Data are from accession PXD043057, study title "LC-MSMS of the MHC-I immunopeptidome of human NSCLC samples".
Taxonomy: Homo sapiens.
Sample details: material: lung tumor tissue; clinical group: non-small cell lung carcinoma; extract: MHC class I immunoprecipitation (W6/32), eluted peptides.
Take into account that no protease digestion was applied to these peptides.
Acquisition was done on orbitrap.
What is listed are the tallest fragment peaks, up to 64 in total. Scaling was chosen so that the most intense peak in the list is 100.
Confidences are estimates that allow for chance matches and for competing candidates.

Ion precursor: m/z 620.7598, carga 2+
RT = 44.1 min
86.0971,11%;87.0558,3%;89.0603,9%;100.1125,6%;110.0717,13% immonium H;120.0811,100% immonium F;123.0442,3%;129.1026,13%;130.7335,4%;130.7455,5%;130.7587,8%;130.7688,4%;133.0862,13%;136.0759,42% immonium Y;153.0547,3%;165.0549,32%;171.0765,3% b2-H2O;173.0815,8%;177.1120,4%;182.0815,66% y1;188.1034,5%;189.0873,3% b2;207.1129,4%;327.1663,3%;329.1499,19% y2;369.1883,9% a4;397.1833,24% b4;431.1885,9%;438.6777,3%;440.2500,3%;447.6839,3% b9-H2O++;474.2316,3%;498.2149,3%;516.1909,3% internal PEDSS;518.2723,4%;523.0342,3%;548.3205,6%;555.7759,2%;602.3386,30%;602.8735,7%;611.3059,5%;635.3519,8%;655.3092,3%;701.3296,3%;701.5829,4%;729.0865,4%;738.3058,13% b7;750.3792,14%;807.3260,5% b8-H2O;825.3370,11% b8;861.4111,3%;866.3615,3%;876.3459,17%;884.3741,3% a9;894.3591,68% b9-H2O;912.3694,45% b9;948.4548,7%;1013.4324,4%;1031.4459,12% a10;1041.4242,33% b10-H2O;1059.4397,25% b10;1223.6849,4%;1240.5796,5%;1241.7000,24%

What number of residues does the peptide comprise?
11 residues in total.

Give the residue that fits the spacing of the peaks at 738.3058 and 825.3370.
Difference 87.0312, in line with serine (S) (residue mass 87.0320).

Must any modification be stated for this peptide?
No reportable modification.

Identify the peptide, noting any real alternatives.
1. TSAHPEDSSFY (confidence 0.99)

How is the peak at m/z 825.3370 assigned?
Peak at m/z 825.3370, assigned b8: the first 8 residues (TSAHPEDS), charge 1+.

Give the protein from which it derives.
T cell receptor beta variable 20-1 (TRBV20-1, A0A075B6N2), residues 96 to 106.

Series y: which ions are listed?
y1 and y2.

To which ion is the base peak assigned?
That's immonium F at m/z 120.0811, in other words the immonium ion of phenylalanine.